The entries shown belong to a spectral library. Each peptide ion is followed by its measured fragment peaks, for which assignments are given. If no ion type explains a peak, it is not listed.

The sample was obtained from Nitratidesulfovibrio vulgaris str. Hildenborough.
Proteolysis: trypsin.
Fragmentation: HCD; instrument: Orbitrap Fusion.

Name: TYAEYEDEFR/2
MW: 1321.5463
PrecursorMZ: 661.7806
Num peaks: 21
136.076 134 Imm-Y
173.093 37 AE-CO internal
175.120 53 y1
201.088 39 AE internal
207.114 18 YA-CO internal
235.109 16 YA internal
237.124 999 a2
247.109 50 b2-H2O
265.120 377 b2
318.149 15 b3-H2O
322.189 87 y2
336.157 85 b3
364.152 19 YAE internal
451.233 109 y3
566.260 117 y4
695.303 130 y5
858.367 390 y6
969.399 64 y7-H2O
987.411 311 y7
1041.430 14 y8-NH3
1058.447 854 y8
Confidence: near certain

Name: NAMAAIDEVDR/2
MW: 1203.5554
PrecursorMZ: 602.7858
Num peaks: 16
104.053 272 Imm-M
158.093 411 a2
175.120 315 y1
186.088 382 b2
203.086 50 AM internal
274.123 99 AMA internal
300.103 118 b3-NH3
317.129 393 b3
388.167 53 b4
389.217 81 y3
518.259 252 y4
633.286 388 y5
746.372 400 y6
817.409 727 y7
888.446 999 y8
1019.486 692 y9
Confidence: near certain